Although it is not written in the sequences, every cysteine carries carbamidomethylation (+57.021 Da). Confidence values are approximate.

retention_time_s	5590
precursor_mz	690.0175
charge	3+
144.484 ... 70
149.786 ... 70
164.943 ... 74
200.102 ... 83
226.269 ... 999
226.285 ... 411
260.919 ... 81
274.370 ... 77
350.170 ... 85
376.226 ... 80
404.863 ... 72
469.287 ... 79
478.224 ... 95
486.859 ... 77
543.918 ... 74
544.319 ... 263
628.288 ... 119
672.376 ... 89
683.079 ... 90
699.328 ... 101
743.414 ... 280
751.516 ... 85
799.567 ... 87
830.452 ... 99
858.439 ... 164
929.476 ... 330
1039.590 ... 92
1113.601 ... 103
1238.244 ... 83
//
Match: QELQEAQQALADAQGLAAGR
Confidence: strong
Lower-ranked matches: n/a
PTMs: none
Theoretical neutral mass: 2067.0345 Da
Precursor error: -1.8 ppm
Explained intensity: 35%
Cleavages seen: 8 of 19
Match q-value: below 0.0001
From protein: Kinesin motor domain-containing protein (CHLRE_13g588600v5, A0A2K3D0X3)
Protein positions: 1292-1311
Measured neutral mass: 2067.031 Da
Ions assigned: int. AAG at 200.102; y6 at 544.319; b5 at 628.288; y7 at 672.376; b6 at 699.328; y8 at 743.414; y9 at 858.439; y10 at 929.476; y12 at 1113.601

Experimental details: The study covers Synechocystis sp. PCC 6803 and Chlamydomonas reinhardtii. Conditions of this sample: extract: co-immunoprecipitation eluate, in-gel trypsin digest. The peptides result from digestion with trypsin. Frag. method: HCD.